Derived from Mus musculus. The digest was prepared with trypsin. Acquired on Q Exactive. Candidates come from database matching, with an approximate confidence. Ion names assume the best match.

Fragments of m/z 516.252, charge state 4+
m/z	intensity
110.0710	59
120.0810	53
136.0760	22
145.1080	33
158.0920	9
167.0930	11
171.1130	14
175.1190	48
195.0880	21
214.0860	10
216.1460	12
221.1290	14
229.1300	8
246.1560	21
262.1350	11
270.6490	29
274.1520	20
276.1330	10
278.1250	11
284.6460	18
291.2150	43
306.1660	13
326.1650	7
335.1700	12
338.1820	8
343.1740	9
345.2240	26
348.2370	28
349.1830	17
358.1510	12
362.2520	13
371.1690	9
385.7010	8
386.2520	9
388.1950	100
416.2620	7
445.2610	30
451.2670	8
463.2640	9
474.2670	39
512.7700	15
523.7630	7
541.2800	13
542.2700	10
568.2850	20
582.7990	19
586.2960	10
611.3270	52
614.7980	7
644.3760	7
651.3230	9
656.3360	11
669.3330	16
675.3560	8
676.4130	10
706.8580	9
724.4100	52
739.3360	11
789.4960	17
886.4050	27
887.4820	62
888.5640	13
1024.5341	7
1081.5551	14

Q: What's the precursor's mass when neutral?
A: 2060.979 Da, from (m/z − 1.00728) × 4.

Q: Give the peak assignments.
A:
  175.1190 y1 +R
  246.1560 y2 +A
  345.2240 y3 +V
  474.2670 y4 +E
  611.3270 y5 +H
  306.1660 y5++
  724.4100 y6 +L
  887.4820 y7 +Y
  1024.5341 y8 +H
  512.7700 y8++
  1081.5551 y9 +G
  541.2800 y9++
  614.7980 y10++ +M[Oxidation]
  274.1520 b1 +[iTRAQ4plex]-E
  388.1950 b2 +N
  586.2960 b4 +PT
  158.0920 y1-NH3
  229.1300 y2-NH3
  582.7990 y10-CH4SO++
  371.1690 b2-NH3
  568.2850 b4-H2O
  669.3330 b5-H2O
  167.0930 GH-CO internal
  171.1130 VA internal
  195.0880 GH internal
  358.1510 GHY internal
  110.0710 imm. H
  120.0810 imm. F
  136.0760 imm. Y
  145.1080 whole tag

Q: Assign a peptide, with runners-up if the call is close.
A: [iTRAQ4plex]-ENPTTFM[Oxidation]GHYLHEVAR
Confidence in the match: 99%
Other candidates: none close

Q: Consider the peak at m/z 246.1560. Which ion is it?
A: That peak, m/z 246.1560, is y2: the last 2 residues (AR), charge 1+.

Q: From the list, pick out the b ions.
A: b1, b2 and b4.

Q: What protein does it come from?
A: Albumin (Alb, P07724), residues 153 to 168.